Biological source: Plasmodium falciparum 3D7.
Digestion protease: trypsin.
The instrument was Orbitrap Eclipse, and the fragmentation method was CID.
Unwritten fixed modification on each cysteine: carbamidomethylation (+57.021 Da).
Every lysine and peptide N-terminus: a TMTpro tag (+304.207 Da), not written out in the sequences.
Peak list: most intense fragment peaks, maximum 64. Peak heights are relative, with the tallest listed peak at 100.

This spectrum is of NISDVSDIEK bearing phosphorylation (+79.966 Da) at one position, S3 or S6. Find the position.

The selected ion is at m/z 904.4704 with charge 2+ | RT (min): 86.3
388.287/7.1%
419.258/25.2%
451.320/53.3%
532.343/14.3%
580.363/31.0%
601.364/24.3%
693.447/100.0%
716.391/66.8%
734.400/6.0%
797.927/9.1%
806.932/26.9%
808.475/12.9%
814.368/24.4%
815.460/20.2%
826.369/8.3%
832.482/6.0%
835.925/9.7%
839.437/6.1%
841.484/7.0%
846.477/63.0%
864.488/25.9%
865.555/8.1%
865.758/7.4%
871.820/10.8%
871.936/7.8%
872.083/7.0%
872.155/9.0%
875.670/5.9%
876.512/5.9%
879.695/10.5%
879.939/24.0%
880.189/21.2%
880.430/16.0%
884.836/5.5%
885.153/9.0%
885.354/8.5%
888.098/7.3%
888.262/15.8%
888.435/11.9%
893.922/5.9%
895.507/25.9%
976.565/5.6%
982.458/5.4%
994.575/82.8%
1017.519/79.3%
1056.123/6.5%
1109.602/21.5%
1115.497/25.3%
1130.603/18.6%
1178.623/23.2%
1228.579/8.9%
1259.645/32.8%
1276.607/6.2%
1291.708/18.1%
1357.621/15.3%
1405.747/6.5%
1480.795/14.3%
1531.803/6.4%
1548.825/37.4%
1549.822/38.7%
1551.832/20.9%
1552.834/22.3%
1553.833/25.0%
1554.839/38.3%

S3 fits b4 at 814.368, y5 at 895.507 and y6 at 994.575; the alternative, S6, fails to. NIS(ph)DVSDIEK, with S3 as the site.

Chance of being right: 99%
What each peak is:
- b1, 419.258
- y1, 451.320
- b2, 532.343
- y2, 580.363
- b3-H3PO4, 601.364
- y3, 693.447
- b4-H3PO4, 716.391
- y4, 808.475
- b4, 814.368
- b5-H3PO4, 815.460
- y5, 895.507
- y6-H2O, 976.565
- b6-H2O, 982.458
- y6, 994.575
- b7-H3PO4, 1017.519
- y7, 1109.602
- b7, 1115.497
- b8-H3PO4, 1130.603
- y8-H3PO4, 1178.623
- b8, 1228.579
- b9-H3PO4, 1259.645
- y8, 1276.607
- y9-H3PO4, 1291.708
- b9, 1357.621